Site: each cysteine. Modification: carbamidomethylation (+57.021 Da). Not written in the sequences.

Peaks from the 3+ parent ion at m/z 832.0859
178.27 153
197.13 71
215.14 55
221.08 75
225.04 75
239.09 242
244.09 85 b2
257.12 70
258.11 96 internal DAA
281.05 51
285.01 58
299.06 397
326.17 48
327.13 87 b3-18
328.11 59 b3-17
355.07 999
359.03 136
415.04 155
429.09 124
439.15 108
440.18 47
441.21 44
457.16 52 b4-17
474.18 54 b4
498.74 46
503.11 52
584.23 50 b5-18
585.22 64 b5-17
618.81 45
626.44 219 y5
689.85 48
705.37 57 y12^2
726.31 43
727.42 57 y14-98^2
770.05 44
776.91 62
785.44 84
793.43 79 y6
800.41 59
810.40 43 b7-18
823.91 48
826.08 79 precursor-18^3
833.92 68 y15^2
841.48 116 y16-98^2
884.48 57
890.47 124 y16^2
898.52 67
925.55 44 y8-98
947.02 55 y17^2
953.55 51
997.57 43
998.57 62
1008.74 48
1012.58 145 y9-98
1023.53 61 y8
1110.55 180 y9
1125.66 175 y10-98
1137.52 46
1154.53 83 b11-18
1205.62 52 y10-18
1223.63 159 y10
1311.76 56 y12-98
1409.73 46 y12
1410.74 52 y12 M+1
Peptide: QDTEQIIDAASVLSTES(ph)PLLRK, probability 98%
Mods: phosphorylation on S17 | Molecular formula: C103H177N28O41P | Monoisotopic mass: 2493.2364 Da | Cleavages seen: 11 of 21 | Measured neutral mass: 2493.236 Da | Stretches of unproven order: Q1-D2, T3-E4, D8-A10, S11-V12, T15-E16, P18-K22

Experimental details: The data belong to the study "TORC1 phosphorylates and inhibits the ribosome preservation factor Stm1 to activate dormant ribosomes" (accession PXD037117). The study's record names Saccharomyces cerevisiae and Homo sapiens. Sample conditions: extract: phosphopeptides (Fe(III)-IMAC enrichment). Spectra from Orbitrap Fusion Lumos.